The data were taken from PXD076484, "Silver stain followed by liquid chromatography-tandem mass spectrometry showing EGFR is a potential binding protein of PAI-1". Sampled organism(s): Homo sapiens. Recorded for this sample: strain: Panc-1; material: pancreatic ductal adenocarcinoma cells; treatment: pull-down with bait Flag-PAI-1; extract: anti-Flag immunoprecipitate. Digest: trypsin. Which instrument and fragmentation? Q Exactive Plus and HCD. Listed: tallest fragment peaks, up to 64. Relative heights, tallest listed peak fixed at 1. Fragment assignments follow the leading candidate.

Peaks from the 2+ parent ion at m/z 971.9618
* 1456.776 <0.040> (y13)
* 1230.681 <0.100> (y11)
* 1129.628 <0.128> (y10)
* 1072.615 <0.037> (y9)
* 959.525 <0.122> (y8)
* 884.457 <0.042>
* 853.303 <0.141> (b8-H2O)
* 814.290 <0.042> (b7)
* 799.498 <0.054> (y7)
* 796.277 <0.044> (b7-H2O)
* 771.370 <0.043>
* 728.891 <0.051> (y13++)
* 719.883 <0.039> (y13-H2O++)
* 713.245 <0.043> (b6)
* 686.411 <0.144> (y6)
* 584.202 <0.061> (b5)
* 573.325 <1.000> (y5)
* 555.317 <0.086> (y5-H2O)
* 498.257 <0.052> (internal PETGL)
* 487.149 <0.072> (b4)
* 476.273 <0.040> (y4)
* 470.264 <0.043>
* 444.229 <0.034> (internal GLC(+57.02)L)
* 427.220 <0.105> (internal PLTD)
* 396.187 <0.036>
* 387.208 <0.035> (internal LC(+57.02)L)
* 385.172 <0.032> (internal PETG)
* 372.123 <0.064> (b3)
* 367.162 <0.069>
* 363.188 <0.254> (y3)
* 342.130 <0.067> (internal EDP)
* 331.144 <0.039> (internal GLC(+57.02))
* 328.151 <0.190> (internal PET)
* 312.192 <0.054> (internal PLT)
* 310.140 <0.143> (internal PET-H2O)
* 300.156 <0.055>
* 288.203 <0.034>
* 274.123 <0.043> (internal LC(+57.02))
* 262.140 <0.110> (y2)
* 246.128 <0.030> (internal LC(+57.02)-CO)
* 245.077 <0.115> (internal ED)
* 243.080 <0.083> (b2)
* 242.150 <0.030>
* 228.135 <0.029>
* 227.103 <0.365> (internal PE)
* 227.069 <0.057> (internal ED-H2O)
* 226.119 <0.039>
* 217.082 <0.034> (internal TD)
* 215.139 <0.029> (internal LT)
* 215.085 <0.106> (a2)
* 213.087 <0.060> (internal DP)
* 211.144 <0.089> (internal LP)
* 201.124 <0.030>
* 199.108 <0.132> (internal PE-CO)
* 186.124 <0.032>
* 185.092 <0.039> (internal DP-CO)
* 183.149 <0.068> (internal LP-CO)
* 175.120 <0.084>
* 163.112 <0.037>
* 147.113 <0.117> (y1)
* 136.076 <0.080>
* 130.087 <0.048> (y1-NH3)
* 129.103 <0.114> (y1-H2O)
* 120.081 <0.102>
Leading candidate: C(+39.99)VEDPETGLC(+57.02)LLPLTDK (confidence 75%)